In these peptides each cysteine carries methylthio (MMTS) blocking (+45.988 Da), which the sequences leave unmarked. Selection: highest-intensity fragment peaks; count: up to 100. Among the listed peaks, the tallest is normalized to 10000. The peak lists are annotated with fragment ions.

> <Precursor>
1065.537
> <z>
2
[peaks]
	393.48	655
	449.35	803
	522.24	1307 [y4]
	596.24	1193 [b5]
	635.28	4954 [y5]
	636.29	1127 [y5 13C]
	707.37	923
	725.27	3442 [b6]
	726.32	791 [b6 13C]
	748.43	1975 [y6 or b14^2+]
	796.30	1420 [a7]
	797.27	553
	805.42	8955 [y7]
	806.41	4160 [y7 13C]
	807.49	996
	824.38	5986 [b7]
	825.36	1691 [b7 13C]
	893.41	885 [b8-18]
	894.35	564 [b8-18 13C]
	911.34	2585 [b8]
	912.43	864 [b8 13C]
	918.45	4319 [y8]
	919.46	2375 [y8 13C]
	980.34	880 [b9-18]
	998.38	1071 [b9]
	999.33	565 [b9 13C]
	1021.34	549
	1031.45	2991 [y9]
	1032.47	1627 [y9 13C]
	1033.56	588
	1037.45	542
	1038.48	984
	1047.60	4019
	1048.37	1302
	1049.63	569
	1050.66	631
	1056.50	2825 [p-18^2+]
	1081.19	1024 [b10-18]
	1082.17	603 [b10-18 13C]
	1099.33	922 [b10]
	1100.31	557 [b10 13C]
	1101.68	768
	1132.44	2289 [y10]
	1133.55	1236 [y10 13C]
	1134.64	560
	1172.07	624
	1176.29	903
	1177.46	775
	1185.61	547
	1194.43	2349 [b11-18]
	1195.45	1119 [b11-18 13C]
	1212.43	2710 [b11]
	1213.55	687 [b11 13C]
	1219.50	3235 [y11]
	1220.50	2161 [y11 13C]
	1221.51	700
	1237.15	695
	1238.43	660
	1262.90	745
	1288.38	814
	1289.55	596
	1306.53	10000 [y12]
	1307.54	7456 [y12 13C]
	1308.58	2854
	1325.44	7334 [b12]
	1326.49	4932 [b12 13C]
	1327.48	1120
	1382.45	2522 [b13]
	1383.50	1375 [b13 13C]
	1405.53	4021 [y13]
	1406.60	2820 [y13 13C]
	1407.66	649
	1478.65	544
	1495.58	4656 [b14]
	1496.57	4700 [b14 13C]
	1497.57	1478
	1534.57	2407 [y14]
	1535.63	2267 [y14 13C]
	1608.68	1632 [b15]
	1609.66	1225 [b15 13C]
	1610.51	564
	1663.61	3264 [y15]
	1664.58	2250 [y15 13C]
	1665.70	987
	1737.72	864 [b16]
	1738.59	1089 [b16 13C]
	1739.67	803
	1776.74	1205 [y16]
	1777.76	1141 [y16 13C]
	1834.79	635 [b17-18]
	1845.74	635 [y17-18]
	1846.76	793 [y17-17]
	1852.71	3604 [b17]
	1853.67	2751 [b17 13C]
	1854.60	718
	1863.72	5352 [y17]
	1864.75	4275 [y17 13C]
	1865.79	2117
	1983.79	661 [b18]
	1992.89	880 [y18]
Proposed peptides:
- HESIEEVSSTLLGILEDMK, 0.99
From protein: Peroxisomal multifunctional enzyme type 2 (BEMITA_LOCUS10599, A0A9P0AFH4); Location: 287-305; Precursor neutral mass: 2129.059 Da; Order not shown by the fragments: none

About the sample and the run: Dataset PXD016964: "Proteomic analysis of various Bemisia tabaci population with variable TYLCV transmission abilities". Organism of origin: Bemisia tabaci. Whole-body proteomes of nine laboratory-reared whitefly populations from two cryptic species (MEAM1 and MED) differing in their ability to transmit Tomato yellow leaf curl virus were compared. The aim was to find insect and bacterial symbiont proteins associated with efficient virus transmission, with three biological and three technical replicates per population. Digestion of the proteins employed trypsin. The mass spectrometer used for acquisition was LTQ Orbitrap Velos. Expect fragment mass errors of up to 0.5 m/z.